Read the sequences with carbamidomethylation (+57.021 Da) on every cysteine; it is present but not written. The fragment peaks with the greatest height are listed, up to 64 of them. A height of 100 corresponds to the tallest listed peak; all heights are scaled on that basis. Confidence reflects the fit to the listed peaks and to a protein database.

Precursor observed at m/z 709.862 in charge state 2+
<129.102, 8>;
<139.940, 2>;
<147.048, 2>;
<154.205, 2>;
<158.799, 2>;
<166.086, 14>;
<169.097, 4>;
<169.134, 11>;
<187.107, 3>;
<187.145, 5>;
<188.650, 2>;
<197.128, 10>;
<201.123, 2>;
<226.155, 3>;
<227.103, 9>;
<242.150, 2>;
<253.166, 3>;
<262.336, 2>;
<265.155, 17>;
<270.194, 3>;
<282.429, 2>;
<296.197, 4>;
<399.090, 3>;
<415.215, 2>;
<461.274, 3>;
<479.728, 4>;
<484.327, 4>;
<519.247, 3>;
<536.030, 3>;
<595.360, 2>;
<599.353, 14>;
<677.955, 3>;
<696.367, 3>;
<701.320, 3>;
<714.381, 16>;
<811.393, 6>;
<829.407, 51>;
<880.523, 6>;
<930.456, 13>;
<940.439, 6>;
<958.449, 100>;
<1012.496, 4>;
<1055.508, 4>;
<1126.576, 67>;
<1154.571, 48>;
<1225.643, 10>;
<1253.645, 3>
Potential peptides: {"LRTLDDDEPVVF": 0.99}
PTMs: none
Backbone bonds with an ion: 9 of 11
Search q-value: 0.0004
From protein: CSD domain-containing protein (cey-4, G5EDV3)
Measured neutral mass: 1417.709 Da
Interpreted peaks: 166.086 is y1 | 169.134 is int PV-CO | 197.128 is int PV | 227.103 is int EP | 253.166 is b2-NH3 | 265.155 is y2 | 270.194 is b2 | 296.197 is int PVV | 461.274 is y4 | 479.728 is b8(2+) | 484.327 is b4 | 519.247 is b9-H2O(2+) | 599.353 is b5 | 696.367 is b6-H2O | 714.381 is b6 | 811.393 is b7-H2O | 829.407 is b7 | 930.456 is a8 | 940.439 is b8-H2O | 958.449 is b8 | 1055.508 is b9 | 1126.576 is a10 | 1154.571 is b10 | 1225.643 is a11 | 1253.645 is b11

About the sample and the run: Species sampled: Caenorhabditis elegans. Recorded for this sample: strain: syp-4::ha(ie29); gfp::cosa-1(meIs8); genotype: HA-tagged SYP-4, GFP-tagged COSA-1; material: meiotic nuclei from germline; time: young adult (48 hours after L1); medium: peptone-enriched nematode growth medium with E. coli OP50; treatment: bait: anti-HA antibody (SYP-4::HA); extract: anti-HA immunoprecipitation, in-gel digestion. Digestion protease: chymotrypsin.